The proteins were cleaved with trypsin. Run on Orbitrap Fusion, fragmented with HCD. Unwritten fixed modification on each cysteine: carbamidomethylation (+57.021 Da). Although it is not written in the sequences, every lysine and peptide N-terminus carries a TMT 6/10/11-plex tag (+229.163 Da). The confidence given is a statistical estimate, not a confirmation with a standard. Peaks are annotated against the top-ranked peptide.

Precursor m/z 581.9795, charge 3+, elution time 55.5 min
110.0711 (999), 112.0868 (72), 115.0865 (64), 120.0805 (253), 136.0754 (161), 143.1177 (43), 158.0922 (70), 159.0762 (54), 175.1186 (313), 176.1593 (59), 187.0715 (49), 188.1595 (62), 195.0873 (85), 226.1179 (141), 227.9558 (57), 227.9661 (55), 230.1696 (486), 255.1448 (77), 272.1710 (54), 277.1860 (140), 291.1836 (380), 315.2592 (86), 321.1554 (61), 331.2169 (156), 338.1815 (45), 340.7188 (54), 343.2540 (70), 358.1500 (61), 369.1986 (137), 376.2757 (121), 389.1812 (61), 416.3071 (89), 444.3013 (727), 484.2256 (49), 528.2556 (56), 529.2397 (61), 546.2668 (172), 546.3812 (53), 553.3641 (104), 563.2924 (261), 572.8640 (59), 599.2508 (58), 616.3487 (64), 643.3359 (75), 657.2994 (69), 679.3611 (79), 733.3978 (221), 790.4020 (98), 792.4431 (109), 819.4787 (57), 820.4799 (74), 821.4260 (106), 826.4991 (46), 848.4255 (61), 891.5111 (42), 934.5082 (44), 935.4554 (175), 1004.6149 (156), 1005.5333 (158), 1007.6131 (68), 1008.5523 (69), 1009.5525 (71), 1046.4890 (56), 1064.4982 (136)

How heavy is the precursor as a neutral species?
The calculation (m/z − 1.00728) × 3 returns 1742.917 Da.

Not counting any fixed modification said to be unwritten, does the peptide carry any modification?
No, none to report.

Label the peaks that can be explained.
175.12 -> y1; 338.18 -> y2; 563.29 -> y4; 733.40 -> y6; 848.43 -> y7; 935.46 -> y8; 1064.50 -> y9; 331.22 -> b1; 444.30 -> b2; 291.18 -> b3^2; 340.72 -> b4^2; 158.09 -> y1-17; 321.16 -> y2-17; 546.27 -> y4-17; 1046.49 -> y9-18; 416.31 -> a2; 553.36 -> a3; 226.12 -> int. PQ; 389.18 -> int. PQY; 110.07 -> immonium H; 112.09 -> immonium R-17; 136.08 -> immonium Y; 230.17 -> cleaved tag

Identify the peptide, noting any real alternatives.
TLHVESDGLPQYR
Reliability: 0.99